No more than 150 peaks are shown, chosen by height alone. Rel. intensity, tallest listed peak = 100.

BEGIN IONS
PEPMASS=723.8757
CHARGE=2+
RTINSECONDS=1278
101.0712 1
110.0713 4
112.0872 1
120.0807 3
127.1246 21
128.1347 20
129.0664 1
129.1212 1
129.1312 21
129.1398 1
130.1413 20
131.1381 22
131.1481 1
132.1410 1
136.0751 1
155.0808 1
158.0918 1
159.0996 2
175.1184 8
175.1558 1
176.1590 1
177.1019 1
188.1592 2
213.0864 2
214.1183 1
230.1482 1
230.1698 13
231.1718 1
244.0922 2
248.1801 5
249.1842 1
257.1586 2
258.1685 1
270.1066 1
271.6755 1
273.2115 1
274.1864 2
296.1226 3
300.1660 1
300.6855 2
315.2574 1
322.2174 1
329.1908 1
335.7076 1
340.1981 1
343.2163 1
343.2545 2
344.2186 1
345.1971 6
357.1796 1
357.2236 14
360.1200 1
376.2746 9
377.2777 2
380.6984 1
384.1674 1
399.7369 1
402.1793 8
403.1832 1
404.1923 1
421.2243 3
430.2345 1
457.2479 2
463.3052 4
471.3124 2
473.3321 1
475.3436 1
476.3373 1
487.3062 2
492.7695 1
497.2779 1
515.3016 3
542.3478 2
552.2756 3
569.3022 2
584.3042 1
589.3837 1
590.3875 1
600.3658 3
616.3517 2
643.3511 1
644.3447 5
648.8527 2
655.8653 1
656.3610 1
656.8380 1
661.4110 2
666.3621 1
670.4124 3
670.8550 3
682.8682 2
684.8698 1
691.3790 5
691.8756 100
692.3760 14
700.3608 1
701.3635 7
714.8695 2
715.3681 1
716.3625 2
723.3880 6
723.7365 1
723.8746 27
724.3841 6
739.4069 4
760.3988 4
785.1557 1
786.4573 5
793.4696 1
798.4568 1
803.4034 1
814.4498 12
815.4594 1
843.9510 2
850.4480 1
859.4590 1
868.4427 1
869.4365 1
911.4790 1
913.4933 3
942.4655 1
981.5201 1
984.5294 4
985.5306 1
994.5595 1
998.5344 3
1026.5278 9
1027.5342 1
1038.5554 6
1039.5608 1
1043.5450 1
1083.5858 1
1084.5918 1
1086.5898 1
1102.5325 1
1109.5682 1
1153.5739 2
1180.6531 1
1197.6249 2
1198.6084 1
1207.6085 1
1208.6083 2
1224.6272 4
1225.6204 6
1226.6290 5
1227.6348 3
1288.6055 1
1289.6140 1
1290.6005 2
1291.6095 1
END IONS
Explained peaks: y1 +R (175.1184), y2 +V (274.1864), y3 +M(+15.99) (421.2243), y7 (803.4034), b1 +(+229.16)-D (345.1971), b3 +GL (515.3016), b4 +E (644.3447), b5 +G (701.3635), b6 +L (814.4498), b8 +PD (1026.5278), y1-NH3 (158.0918), y2-NH3 (257.1586), y3-CH4SO (357.2236), y3-NH3 (404.1923), y5-CH4SO (569.3022), y7-CH4SO (739.4069), y10-CH4SO (1038.5554), b9-CH4SO (1109.5682), a3 (487.3062), a4 (616.3517), a6 (786.4573), a8 (998.5344), precursor-CH4SO^2 (691.8756), precursor-H2O^2 (714.8695), precursor^2 (723.8746), imm(R-NH3) (112.0872), whole tag (230.1698), tag reporter (127.1246), tag reporter (128.1347), tag reporter (129.1312), tag reporter (129.1398), tag reporter (130.1413), tag reporter (131.1381), tag reporter (131.1481), tag reporter+i (132.1410), whole tag+i (231.1718), precursor-CH4SO^2+i (692.3760), precursor-H2O^2+i (715.3681), b6+i (815.4594), b8+i (1027.5342), y10-CH4SO+i (1039.5608)
Peptide matches:
#1 (+229.16)-DGLEGLPDM(+15.99)VR - 0.99
Molecular formula: C58[13C]4H104N15[15N]O21S; Mass error: -1.3 ppm; Bond coverage: 8 of 10; Taxon: Gallus gallus; Order not fixed by the main ion series: G2-L3, P7-D8
Apparently also in the isolation window: (+229.16)-LQAQQDAVNIVC(+57.02)HSK(+229.16), 3+, precursor 723.73. Ions: y1 (376.2746), y2 (463.3052), b2 (471.3124), b3 (542.3478), y3 (600.3658), y4 (760.3988), y5 (859.4590), b6 (913.4933), b7 (984.5294), y7 (1086.5898)

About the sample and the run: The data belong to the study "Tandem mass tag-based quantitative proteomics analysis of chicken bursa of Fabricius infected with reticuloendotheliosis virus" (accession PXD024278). The analysed material came from Gallus gallus. Conditions of this sample: strain: specific-pathogen-free chicken; material: bursa of Fabricius; fraction: 5. The proteins had been digested by trypsin. The instrument in this experiment was Q Exactive Plus; ions were fragmented by HCD.